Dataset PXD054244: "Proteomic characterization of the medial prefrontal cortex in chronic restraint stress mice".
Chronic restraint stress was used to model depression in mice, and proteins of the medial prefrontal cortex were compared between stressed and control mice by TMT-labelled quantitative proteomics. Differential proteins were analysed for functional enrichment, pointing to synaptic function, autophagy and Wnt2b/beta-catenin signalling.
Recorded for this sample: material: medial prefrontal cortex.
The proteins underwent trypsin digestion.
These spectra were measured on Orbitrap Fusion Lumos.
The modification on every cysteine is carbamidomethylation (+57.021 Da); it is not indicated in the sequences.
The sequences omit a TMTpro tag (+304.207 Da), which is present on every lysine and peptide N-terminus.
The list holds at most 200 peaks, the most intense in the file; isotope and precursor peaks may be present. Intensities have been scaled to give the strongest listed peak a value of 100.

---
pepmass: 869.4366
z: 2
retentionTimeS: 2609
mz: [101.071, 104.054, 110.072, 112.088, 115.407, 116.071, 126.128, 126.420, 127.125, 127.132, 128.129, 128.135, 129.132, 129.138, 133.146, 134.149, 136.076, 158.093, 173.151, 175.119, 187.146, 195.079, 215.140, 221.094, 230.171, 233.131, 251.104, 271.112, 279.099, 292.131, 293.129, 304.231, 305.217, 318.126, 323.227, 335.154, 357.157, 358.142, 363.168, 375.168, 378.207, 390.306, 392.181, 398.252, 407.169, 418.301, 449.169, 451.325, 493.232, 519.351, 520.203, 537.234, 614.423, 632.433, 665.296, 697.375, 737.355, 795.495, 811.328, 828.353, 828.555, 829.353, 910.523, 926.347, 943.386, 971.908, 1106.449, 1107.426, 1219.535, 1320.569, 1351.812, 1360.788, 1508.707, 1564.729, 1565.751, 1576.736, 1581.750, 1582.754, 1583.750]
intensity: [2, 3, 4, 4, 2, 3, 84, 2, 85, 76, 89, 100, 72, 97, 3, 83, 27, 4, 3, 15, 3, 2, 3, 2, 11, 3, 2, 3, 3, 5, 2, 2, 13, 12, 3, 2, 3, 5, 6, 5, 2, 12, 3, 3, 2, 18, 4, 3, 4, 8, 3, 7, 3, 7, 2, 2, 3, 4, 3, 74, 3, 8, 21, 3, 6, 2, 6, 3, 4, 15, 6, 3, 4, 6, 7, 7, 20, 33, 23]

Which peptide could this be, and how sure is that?
ITLYDYQAMCR
Confidence in the match: 99%
Runners-up: n/a

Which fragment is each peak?
101.07 → immonium Q
104.05 → immonium M
112.09 → immonium R-NH3
126.13 → reporter
127.13 → reporter
127.13 → reporter
128.13 → reporter
128.14 → reporter
129.13 → reporter
129.14 → reporter
133.15 → reporter
134.15 → reporter
136.08 → immonium Y
158.09 → y1-NH3
175.12 → y1
187.15 → TL-CO internal
215.14 → TL internal
251.10 → YD-CO internal
279.10 → YD internal
292.13 → YQ internal
305.22 → cleaved tag
318.13 → y2-NH3
335.15 → y2
363.17 → YQA internal
378.21 → TLY internal
390.31 → a1
392.18 → LYD internal
418.30 → b1
449.17 → y3-NH3
493.23 → TLYD internal
519.35 → b2
520.20 → y4-NH3
537.23 → y4
614.42 → b3-H2O
632.43 → b3
665.30 → y5
795.50 → b4
811.33 → y6-NH3
828.35 → y6
829.35 → y6 isotope
910.52 → b5
926.35 → y7-NH3
943.39 → y7
1106.45 → y8
1219.54 → y9
1320.57 → y10

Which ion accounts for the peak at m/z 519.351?
The ion observed at m/z 519.351 is b2. It represents the first 2 residues (IT), charge 1+.

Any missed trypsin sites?
No missed sites.

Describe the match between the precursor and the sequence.
Computed m/z 869.4348, giving +2.1 ppm error.

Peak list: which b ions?
b1, b2, b3, b4 and b5.